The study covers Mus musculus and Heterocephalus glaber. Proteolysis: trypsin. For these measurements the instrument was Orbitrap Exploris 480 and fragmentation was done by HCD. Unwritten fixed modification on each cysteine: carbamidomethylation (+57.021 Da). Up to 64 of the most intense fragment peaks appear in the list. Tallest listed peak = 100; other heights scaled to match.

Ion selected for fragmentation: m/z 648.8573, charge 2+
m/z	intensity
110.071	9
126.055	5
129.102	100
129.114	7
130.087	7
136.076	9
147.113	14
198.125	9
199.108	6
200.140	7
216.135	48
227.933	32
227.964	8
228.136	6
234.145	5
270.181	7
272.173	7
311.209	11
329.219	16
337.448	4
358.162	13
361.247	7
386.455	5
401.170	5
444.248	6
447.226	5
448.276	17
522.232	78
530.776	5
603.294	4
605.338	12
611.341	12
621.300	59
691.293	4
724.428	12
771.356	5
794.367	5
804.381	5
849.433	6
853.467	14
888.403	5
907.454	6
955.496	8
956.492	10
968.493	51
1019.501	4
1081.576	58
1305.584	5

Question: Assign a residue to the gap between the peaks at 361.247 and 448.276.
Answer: Subtraction gives 87.029, which matches the residue mass of serine (S) (87.032).

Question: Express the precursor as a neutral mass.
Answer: With 1.00728 as the proton mass, (m/z − 1.00728) × 2 = 1295.700 Da.

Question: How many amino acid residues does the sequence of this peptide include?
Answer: Residue count: 11.

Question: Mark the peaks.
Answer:
y_1	147.113
y_3	361.247
y_4	448.276
y_5	611.341
y_6	724.428
y_7	853.467
y_8	968.493
y_9	1081.576
y_10²⁺	605.338
b_2	216.135
b_3	329.219
b_4	444.248
b_7	849.433
y_1-H2O	129.102
y_1-NH3	130.087
b_2-H2O	198.125
b_2-NH3	199.108
b_3-H2O	311.209
b_9-H2O	1019.501
internal-IDE	358.162
Y immonium	136.076

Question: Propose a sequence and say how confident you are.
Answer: SKIDELYSTIK 0.99

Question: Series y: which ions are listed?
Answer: y1, y3, y4, y5, y6, y7, y8, y9 and y10.

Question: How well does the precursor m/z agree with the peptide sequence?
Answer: Expected m/z 648.8559; deviation +2.1 ppm.

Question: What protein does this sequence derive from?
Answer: Long-chain-fatty-acid--CoA ligase (GW7_02717, G5BGG4, Heterocephalus glaber), residues 688 to 698; the same sequence is also encoded elsewhere (other genes: 1).